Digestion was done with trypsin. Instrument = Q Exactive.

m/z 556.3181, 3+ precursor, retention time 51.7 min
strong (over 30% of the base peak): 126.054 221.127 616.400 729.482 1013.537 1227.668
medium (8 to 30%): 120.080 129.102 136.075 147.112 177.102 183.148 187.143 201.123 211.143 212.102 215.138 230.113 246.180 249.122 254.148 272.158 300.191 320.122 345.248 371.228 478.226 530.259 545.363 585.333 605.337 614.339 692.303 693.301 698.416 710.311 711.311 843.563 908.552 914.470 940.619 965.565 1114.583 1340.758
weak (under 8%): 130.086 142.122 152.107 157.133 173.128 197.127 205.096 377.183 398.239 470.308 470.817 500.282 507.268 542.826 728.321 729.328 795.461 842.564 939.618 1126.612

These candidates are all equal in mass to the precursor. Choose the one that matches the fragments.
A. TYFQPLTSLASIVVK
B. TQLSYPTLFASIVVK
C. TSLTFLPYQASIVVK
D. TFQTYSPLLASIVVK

Candidate D, TFQTYSPLLASIVVK. b and y ions matched in the spectrum: 7 for A, 7 for B, 6 for C and 14 for D.

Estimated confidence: 99%
Labelled peaks:
147.11 → y1
246.18 → y2
345.25 → y3
173.13 → y3^2
545.36 → y5
616.40 → y6
729.48 → y7
842.56 → y8
939.62 → y9
470.31 → y9^2
249.12 → b2
377.18 → b3
478.23 → b4
728.32 → b6
129.10 → y1-H2O
130.09 → y1-NH3
300.19 → y6-NH3^2
710.31 → b6-H2O
221.13 → a2
254.15 → internal LAS-H2O
272.16 → internal LAS
371.23 → internal ASIV
120.08 → imm(F)
136.08 → imm(Y)